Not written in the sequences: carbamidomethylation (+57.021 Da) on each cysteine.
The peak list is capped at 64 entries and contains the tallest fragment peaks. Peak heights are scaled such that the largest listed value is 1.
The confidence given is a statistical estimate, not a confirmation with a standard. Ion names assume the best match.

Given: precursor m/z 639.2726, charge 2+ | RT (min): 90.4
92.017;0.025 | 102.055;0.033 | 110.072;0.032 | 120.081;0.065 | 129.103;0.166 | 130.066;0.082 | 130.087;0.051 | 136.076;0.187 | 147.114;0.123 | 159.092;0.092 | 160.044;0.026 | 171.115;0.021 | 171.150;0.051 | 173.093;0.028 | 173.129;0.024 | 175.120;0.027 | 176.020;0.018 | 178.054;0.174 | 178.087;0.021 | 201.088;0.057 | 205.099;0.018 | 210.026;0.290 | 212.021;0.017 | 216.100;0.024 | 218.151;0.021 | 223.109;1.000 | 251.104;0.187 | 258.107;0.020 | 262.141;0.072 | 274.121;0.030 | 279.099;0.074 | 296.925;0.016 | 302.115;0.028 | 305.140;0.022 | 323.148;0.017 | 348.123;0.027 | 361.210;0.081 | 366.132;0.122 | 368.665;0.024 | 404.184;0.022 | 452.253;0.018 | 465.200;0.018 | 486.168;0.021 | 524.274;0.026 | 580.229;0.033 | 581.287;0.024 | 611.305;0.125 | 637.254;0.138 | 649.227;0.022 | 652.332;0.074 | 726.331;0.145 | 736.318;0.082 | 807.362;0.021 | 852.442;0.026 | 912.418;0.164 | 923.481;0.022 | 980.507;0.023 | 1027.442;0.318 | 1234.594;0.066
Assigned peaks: 147.114: y1 +K; 262.141: y2 +D; 361.210: y3 +V; 524.274: y4 +Y; 611.305: y5 +S; 726.331: y6 +D; 912.418: y7 +W; 1027.442: y8 +D; 251.104: b2 +SY; 366.132: b3 +D; 129.103: y1-H2O; 130.087: y1-NH3; 348.123: b3-H2O; 649.227: b5-H2O; 223.109: a2; 274.121: DW-CO internal; 279.099: YD internal; 302.115: DW internal; 465.200: DSYV internal; 136.076: imm Y; 159.092: imm W
Putative IDs:
1. SYDWDSYVDK: 99%
Elemental formula: C58H76N12O21 | Error: +4.6 ppm | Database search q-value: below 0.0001 | Residues the ladder does not order: S1-Y2

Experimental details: enzyme=trypsin. The measurements were made on Q Exactive.